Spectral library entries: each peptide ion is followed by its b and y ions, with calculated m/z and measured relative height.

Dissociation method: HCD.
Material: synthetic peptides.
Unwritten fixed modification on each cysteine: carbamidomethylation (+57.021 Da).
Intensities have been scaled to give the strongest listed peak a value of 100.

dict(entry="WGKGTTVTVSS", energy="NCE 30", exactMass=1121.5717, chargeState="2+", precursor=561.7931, peak_list=[(106.050, 18, "y1"), (193.082, 100, "y2"), (292.150, 8, "y3"), (372.203, 7, "b3"), (416.222, 20, "b8(2+)"), (465.756, 6, "b9(2+)"), (509.272, 20, "b10(2+)"), (530.272, 7, "b5"), (631.320, 8, "b6"), (730.388, 28, "b7"), (831.436, 65, "b8"), (930.504, 25, "b9"), (936.500, 6, "y10"), (1017.536, 4, "b10")])

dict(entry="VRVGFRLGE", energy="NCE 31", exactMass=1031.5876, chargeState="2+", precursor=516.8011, peak_list=[(148.060, 19, "y1"), (205.082, 32, "y2"), (256.177, 27, "b2"), (318.166, 10, "y3"), (355.245, 7, "b3"), (358.222, 54, "b6(2+)"), (414.764, 10, "b7(2+)"), (467.267, 15, "y8(2+)"), (559.335, 10, "b5"), (621.336, 7, "y5"), (678.357, 47, "y6"), (777.425, 100, "y7")])

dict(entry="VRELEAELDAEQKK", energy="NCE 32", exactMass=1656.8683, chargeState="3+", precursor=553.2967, peak_list=[(147.113, 11, "y1"), (256.177, 3, "b2"), (275.208, 11, "y2"), (302.177, 18, "y5(2+)"), (314.177, 8, "b5(2+)"), (349.695, 10, "b6(2+)"), (359.690, 15, "y6(2+)"), (385.219, 4, "b3"), (403.266, 10, "y3"), (414.217, 10, "b7(2+)"), (416.232, 27, "y7(2+)"), (470.759, 1, "b8(2+)"), (480.753, 4, "y8(2+)"), (498.303, 17, "b4"), (516.272, 6, "y9(2+)"), (528.272, 5, "b9(2+)"), (532.309, 14, "y4"), (603.346, 40, "y5"), (627.346, 55, "b5"), (698.383, 59, "b6"), (718.373, 83, "y6"), (756.389, 1, "b13(2+)"), (827.426, 100, "b7"), (831.457, 34, "y7"), (940.510, 5, "b8"), (960.500, 7, "y8"), (1031.537, 3, "y9"), (1055.537, 9, "b9"), (1126.574, 1, "b10"), (1255.616, 2, "b11"), (1383.675, 1, "b12")])

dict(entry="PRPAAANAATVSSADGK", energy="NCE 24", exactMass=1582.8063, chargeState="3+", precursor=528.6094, peak_list=[(147.113, 2, "y1"), (204.134, 10, "y2"), (254.161, 4, "b2"), (282.666, 2, "b6(2+)"), (319.161, 3, "y3"), (332.169, 5, "y7(2+)"), (339.688, 55, "b7(2+)"), (375.206, 100, "b8(2+)"), (382.693, 9, "y8(2+)"), (390.198, 4, "y4"), (410.725, 44, "b9(2+)"), (418.211, 4, "y9(2+)"), (453.730, 1, "y10(2+)"), (461.249, 31, "b10(2+)"), (477.230, 16, "y5"), (493.288, 7, "b5"), (510.783, 5, "b11(2+)"), (554.299, 7, "b12(2+)"), (564.262, 73, "y6"), (663.331, 47, "y7"), (665.833, 1, "y15(2+)"), (678.368, 24, "b7"), (690.847, 3, "b15(2+)"), (749.405, 22, "b8"), (764.378, 81, "y8"), (820.442, 17, "b9"), (835.416, 27, "y9"), (906.453, 5, "y10"), (921.490, 5, "b10")])

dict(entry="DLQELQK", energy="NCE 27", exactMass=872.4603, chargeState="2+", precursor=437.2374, peak_list=[(147.113, 21, "y1"), (229.118, 35, "b2"), (259.153, 1, "y4(2+)"), (275.171, 15, "y2"), (323.182, 7, "y5(2+)"), (357.177, 8, "b3"), (379.724, 7, "y6(2+)"), (388.255, 19, "y3"), (486.219, 8, "b4"), (517.298, 46, "y4"), (599.304, 2, "b5"), (645.357, 100, "y5")])

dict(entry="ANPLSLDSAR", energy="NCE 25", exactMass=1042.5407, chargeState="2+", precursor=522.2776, peak_list=[(186.087, 10, "b2"), (283.140, 3, "b3"), (333.188, 2, "y3"), (396.224, 2, "b4"), (429.738, 100, "y8(2+)"), (448.215, 5, "y4"), (486.759, 2, "y9(2+)"), (561.299, 5, "y5"), (648.331, 21, "y6"), (761.415, 4, "y7"), (858.468, 20, "y8")])

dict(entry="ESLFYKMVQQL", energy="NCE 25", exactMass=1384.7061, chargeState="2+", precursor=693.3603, peak_list=[(132.102, 26, "y1"), (217.082, 22, "b2"), (260.160, 83, "y2"), (330.166, 49, "b3"), (388.219, 23, "y3"), (477.234, 21, "b4"), (627.813, 37, "b10(2+)"), (640.298, 20, "b5"), (746.423, 40, "y6"), (899.433, 27, "b7"), (909.486, 100, "y7"), (998.502, 77, "b8"), (1056.555, 87, "y8"), (1126.560, 100, "b9"), (1169.639, 22, "y9")])

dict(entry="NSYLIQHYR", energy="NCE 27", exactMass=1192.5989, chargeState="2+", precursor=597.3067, peak_list=[(175.119, 11, "y1"), (202.082, 32, "b2"), (338.182, 22, "y2"), (358.696, 6, "y5(2+)"), (365.146, 68, "b3"), (415.238, 12, "y6(2+)"), (475.241, 35, "y3"), (478.230, 31, "b4"), (496.769, 50, "y7(2+)"), (540.285, 33, "y8(2+)"), (591.314, 6, "b5"), (603.300, 83, "y4"), (716.384, 100, "y5"), (719.372, 2, "b6"), (829.468, 90, "y6"), (856.431, 5, "b7"), (992.531, 46, "y7"), (1019.495, 4, "b8"), (1079.563, 5, "y8")])

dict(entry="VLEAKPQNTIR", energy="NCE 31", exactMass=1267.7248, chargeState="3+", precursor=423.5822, peak_list=[(175.119, 7, "y1"), (213.160, 6, "b2"), (288.203, 1, "y2"), (364.706, 14, "y6(2+)"), (389.251, 2, "y3"), (428.754, 10, "y7(2+)"), (464.272, 6, "y8(2+)"), (503.294, 5, "y4"), (528.793, 8, "y9(2+)"), (585.336, 8, "y10(2+)"), (631.352, 5, "y5"), (728.405, 100, "y6"), (856.500, 4, "y7"), (927.537, 5, "y8")])